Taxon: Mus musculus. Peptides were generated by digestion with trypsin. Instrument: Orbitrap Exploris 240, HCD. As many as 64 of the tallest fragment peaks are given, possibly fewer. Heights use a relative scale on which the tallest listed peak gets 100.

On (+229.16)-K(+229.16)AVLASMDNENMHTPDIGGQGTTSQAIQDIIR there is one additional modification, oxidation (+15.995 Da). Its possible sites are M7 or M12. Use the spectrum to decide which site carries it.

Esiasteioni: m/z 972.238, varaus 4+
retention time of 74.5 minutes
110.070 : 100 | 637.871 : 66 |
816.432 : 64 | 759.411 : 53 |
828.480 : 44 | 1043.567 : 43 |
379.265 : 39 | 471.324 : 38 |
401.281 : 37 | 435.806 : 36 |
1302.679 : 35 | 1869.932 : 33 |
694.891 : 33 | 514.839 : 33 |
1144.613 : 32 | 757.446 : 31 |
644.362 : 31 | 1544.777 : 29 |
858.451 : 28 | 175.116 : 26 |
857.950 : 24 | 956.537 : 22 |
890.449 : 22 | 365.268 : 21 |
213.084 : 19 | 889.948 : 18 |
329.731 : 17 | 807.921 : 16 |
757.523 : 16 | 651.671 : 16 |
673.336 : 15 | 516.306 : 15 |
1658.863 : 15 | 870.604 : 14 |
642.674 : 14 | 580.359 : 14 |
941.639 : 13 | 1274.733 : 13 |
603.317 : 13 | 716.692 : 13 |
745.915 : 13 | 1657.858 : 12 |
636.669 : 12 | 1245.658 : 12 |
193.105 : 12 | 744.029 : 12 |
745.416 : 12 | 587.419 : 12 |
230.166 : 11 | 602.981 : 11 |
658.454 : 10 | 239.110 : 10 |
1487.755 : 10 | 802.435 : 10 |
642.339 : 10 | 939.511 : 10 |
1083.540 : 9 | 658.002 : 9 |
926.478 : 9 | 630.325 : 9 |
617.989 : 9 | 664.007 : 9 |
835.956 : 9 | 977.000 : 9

Evidence: b8(2+) at 637.871, b10(2+) at 759.411 and b11(2+) at 816.432. Fits M12. Does not fit M7. M12 is the site: (+229.16)-K(+229.16)AVLASMDNENM(+15.99)HTPDIGGQGTTSQAIQDIIR.

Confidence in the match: near certain
Annotation:
- H immonium, 110.070
- y1, 175.116
- internal PD, 213.084
- whole tag, 230.166
- internal HT, 239.110
- b2(2+), 329.731
- b3(2+), 379.265
- y3, 401.281
- b4(2+), 435.806
- b5(2+), 471.324
- b6(2+), 514.839
- y4, 516.306
- b7(2+), 580.359
- b1, 587.419
- b8(2+), 637.871
- y5, 644.362
- b2, 658.454
- b9(2+), 694.891
- y6, 757.446
- b3, 757.523
- b10(2+), 759.411
- b11-NH3(2+), 807.921
- b11(2+), 816.432
- y7, 828.480
- b4, 870.604
- b12(2+), 889.948
- b12(2+) M+1, 890.449
- y8-NH3, 939.511
- b5, 941.639
- y8, 956.537
- y9, 1043.567
- y10, 1144.613
- y11, 1245.658
- b8, 1274.733
- y12, 1302.679
- y14, 1487.755
- y15, 1544.777
- y16, 1657.858
- y16 M+1, 1658.863
- y18, 1869.932